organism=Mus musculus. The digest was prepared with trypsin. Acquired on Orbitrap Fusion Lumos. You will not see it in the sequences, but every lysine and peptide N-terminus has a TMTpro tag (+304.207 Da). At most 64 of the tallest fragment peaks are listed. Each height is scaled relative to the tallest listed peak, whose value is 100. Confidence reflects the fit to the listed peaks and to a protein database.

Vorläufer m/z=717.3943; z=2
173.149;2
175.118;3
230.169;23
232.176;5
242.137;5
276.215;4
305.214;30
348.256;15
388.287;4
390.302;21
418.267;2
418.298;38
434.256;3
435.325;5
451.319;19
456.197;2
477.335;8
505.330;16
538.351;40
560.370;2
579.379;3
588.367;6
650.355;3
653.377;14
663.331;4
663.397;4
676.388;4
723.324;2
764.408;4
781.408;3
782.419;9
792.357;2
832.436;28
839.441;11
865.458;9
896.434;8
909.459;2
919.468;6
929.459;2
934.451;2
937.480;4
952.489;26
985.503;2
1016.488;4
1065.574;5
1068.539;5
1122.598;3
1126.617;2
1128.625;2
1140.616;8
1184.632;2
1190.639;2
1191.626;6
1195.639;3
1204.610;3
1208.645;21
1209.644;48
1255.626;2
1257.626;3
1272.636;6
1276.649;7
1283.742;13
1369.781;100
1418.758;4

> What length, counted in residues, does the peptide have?
7 residues in total.

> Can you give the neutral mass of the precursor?
The calculation (m/z − 1.00728) × 2 returns 1432.774 Da.

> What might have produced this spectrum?
1. LSM[Oxidation]EDSK (0.99)

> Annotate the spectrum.
305.214: whole tag
390.302: a1
418.298: b1
451.319: y1
477.335: a2
505.330: b2
538.351: y2
588.367: b3-CH4SO
653.377: y3
764.408: y4-H2O
781.408: b4
782.419: y4
832.436: b5-CH4SO
865.458: y5-CH4SO
896.434: b5
919.468: b6-CH4SO
929.459: y5
952.489: y6-CH4SO
1016.488: y6